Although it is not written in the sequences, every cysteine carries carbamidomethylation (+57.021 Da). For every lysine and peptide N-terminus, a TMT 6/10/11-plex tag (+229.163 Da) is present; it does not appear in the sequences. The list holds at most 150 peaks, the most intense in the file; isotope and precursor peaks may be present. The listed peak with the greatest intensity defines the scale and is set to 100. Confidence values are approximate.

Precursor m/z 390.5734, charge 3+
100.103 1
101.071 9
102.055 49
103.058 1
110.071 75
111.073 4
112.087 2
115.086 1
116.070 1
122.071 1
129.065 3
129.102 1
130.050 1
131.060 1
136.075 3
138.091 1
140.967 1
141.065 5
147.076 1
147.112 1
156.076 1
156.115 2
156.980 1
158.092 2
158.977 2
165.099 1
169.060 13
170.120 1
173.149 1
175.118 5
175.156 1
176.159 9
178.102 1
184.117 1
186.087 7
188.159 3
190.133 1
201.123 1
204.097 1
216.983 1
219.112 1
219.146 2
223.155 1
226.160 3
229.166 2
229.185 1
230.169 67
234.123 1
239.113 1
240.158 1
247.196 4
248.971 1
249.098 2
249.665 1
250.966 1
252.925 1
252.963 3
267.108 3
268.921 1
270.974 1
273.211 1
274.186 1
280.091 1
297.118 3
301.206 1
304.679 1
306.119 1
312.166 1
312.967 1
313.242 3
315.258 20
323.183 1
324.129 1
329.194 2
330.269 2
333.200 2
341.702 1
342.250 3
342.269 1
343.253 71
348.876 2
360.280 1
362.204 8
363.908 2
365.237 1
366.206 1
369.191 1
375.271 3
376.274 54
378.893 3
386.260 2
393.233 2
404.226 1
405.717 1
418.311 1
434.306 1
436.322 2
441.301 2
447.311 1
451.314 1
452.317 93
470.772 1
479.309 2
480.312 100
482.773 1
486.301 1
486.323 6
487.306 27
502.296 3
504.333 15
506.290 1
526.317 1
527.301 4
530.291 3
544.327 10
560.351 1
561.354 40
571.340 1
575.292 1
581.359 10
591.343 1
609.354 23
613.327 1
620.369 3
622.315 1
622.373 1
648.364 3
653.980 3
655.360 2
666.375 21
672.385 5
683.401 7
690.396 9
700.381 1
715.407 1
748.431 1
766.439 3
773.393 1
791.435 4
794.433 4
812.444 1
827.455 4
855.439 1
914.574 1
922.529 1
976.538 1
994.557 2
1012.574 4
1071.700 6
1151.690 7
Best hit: LHDAGAK (0.95)
PTMs: only the fixed ones | Theoretical neutral mass: 1168.6970 Da | Share of listed intensity explained: 64% | Bonds covered: 5 of 6 | Organism: Nematostella vectensis | Order taken from the database: D3-A4
Fragment matches:
  101.071 int. AG-CO
  110.071 imm. H
  111.073 imm. H isotope
  129.065 int. AG
  230.169 cleaved tag
  315.258 a1
  324.129 int. HDA
  343.253 b1
  362.204 b5^2+
  376.274 y1
  405.717 y6-NH3^2+
  447.311 y2
  452.317 a2
  480.312 b2
  486.323 y3-H2O
  487.306 y3-NH3
  504.333 y3
  648.364 b4-H2O
  666.375 b4
  672.385 y5-H2O
  690.396 y5
  766.439 a6
  794.433 b6
  827.455 y6

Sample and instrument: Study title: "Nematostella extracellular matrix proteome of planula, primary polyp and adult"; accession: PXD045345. The biological source of the sample is Nematostella vectensis. Conditions of this sample: material: decellularized mesoglea (extracellular matrix). The digestion used trypsin. Measurements were performed with Q Exactive as the instrument.